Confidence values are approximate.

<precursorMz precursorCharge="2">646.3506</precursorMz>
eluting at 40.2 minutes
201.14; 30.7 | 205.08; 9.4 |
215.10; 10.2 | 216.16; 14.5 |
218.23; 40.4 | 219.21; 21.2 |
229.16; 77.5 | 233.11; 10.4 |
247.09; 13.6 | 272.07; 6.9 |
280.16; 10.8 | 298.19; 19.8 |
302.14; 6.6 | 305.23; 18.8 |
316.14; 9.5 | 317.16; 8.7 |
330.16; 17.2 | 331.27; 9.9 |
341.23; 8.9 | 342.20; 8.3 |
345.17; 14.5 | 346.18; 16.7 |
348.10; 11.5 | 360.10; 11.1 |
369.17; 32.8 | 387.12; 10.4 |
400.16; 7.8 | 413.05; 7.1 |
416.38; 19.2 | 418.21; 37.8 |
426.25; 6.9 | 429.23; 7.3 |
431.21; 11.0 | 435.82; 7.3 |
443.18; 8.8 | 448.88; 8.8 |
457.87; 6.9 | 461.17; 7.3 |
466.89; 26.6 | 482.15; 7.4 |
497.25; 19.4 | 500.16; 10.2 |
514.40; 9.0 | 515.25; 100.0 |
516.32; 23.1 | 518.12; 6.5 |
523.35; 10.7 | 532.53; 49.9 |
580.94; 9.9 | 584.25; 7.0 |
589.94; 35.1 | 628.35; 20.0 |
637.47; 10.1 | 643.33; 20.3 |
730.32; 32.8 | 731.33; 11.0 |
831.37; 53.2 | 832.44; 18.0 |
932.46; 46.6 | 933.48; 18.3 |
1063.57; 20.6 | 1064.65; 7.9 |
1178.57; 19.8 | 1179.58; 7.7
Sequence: IDMTTSKPSLAK [99%]
Modifications: none
Monoisotopic mass: 1290.6853 Da
Share of listed intensity explained: 65%
Backbone bonds with an ion: 9 of 11
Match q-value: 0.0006
Protein's organism: Bacillus subtilis
Measured neutral mass: 1290.687 Da
Residues the ladder does not order: S9-L10, A11-K12
Interpreted peaks: a2 (201.14); y2 (218.23); b2 (229.16); b3 (360.10); y4-H2O (400.16); y8^2 (416.38); y4 (418.21); b4-H2O (443.18); y9-H2O^2 (457.87); b4 (461.17); y9^2 (466.89); y5-H2O (497.25); y5 (515.25); y5 13C (516.32); y10^2 (532.53); y11-H2O^2 (580.94); y11^2 (589.94); p-H2O^2 (637.47); y6 (643.33); y7 (730.32); y7 13C (731.33); y8 (831.37); y8 13C (832.44); y9 (932.46); y9 13C (933.48); y10 (1063.57); y10 13C (1064.65); y11 (1178.57); y11 13C (1179.58)

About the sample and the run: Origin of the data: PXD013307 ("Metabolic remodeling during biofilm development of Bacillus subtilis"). The material is from Bacillus subtilis subsp. subtilis NCIB 3610 = ATCC 6051 = DSM 10. Sample details: strain: NCIB 3610; material: pellicle biofilm cells; time: 28 h. The proteins were cleaved with trypsin. The experiment used HCD for fragmentation. Expect fragment mass errors of up to 0.5 m/z.